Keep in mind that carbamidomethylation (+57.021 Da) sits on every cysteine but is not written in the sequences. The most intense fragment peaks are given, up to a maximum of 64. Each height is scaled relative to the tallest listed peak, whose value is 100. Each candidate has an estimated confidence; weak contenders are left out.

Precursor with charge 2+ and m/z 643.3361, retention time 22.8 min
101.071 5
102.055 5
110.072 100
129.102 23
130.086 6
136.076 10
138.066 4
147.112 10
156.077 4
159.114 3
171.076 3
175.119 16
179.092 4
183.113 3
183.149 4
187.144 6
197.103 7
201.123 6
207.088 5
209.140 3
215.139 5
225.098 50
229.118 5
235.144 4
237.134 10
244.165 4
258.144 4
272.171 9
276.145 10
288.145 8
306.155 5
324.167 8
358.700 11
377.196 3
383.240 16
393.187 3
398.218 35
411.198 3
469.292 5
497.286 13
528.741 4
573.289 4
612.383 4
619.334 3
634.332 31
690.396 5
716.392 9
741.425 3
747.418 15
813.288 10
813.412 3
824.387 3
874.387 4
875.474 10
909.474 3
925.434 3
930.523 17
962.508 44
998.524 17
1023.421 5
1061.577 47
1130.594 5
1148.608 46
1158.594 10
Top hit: HSVSQGSLLMAR (0.99)
Modifications: none; Molecular formula: C53H92N18O17S; Calculated mass: 1284.6609 Da; Mass error: -2.5 ppm; Matched intensity: 57%; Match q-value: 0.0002; Neutral mass: 1284.658 Da; Order not shown by the fragments: S7-L9, M10-A11
Peak assignments:
  110.07 immonium H
  225.10 b2
  1061.58 y10
  1148.61 y11
  962.51 y9
  634.33 parent-H2O^2+
  175.12 y1
  747.42 y7
  875.47 y8
  324.17 b3
  197.10 a2
  201.12 int(SL)
  101.07 immonium Q
  207.09 b2-H2O
  1130.59 y11-H2O
  690.40 y6
  306.16 b3-H2O
  258.14 int(GSL)
  377.20 y3
  909.47 b9
  183.11 int(SL-H2O)
  411.20 b4
  393.19 b4-H2O

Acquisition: Digested with trypsin. Run on Q Exactive HF-X.